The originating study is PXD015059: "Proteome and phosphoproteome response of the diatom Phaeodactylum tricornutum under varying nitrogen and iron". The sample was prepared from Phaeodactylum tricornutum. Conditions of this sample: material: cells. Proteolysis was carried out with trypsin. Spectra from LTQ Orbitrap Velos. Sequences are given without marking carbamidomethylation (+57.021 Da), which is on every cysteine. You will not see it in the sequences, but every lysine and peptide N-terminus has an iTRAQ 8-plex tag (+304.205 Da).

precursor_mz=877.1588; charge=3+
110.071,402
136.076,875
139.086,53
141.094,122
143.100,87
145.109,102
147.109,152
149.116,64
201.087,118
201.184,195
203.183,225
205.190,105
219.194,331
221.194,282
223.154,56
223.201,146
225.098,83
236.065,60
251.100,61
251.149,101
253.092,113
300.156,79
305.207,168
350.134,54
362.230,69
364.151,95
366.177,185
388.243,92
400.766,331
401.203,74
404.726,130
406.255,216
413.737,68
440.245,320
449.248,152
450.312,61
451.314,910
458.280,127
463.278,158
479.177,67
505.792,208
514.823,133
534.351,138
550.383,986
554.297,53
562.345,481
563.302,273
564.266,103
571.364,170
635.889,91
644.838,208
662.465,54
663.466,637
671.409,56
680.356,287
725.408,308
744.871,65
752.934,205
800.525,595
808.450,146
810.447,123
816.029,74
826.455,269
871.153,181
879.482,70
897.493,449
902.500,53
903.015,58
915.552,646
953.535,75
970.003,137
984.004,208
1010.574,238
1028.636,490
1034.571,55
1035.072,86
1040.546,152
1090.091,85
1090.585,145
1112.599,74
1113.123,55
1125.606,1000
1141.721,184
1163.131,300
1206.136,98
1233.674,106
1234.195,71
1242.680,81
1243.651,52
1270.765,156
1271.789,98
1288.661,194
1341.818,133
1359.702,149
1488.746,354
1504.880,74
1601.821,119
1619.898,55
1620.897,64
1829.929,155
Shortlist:
1) TGVYTALDYAEIIDHLVK: 0.99
Mods: only the fixed ones | Precursor error: -3.0 ppm | Intensity explained: 72% | Bonds covered: 17 of 17 | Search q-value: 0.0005
Peak annotations: 1125.606 (b8); 550.383 (y2); 451.314 (y1); 136.076 (immonium Y); 915.552 (y5); 663.466 (y3); 800.525 (y4); 1028.636 (y6); 562.345 (b3); 897.493 (b6); 110.071 (immonium H); 1488.746 (b11); 400.766 (y4++); 725.408 (b4); 826.455 (b5); 1010.574 (b7); 406.255 (b1); 984.004 (b15++); 752.934 (y10++); 1288.661 (b9); 366.177 (internal IDH); 1141.721 (y7); 871.153 (p-H2O+++); 571.364 (y7++); 463.278 (b2); 1270.765 (y8); 1829.929 (b14); 1040.546 (b16++); 1359.702 (b10); 808.450 (b5-H2O); 1090.585 (b17++ 13C); 534.351 (a3); 1341.818 (y9); 514.823 (y6++); 458.280 (y5++); 810.447 (y11++); 1601.821 (b12); 201.087 (internal AE); 253.092 (internal DH); 251.149 (internal HL); 364.151 (internal YAE); 635.889 (y8++); 1035.072 (y15++ 13C); 1090.091 (b17++); 225.098 (internal DH-CO); 300.156 (internal ALD); 401.203 (internal TALD); 1112.599 (y17++); 1504.880 (y10); 879.482 (b6-H2O); 479.177 (internal DYAE); 1620.897 (y11 13C); 223.154 (internal HL-CO); 671.409 (y9++); 1619.898 (y11); 1034.571 (y15++); 350.134 (internal DYA); 902.500 (y13++)